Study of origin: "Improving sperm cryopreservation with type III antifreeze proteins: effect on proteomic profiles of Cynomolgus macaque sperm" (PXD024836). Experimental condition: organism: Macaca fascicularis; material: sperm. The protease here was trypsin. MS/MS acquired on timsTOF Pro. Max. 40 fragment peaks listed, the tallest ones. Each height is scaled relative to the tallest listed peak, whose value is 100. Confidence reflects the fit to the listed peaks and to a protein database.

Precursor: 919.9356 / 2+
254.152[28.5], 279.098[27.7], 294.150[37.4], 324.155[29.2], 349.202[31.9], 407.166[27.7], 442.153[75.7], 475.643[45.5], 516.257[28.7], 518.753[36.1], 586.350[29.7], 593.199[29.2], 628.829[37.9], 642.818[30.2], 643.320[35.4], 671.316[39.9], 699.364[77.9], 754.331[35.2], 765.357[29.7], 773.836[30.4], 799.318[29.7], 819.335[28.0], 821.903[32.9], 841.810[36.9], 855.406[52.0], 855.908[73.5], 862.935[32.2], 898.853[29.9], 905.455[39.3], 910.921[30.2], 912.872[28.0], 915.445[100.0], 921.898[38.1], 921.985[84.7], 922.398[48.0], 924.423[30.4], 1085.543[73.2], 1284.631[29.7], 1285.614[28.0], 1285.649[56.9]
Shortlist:
1. DYYIAQGLSEDQLAPR: moderate, 65%
Peaks accounted for:
b_2: 279.098
b_3: 442.153
y_12++: 642.818
y_12++ M+1: 643.320
y_13++: 699.364
b_6: 754.331
prec-H2O++: 910.921
y_8: 915.445
b_8: 924.423
y_10: 1085.543
y_12: 1284.631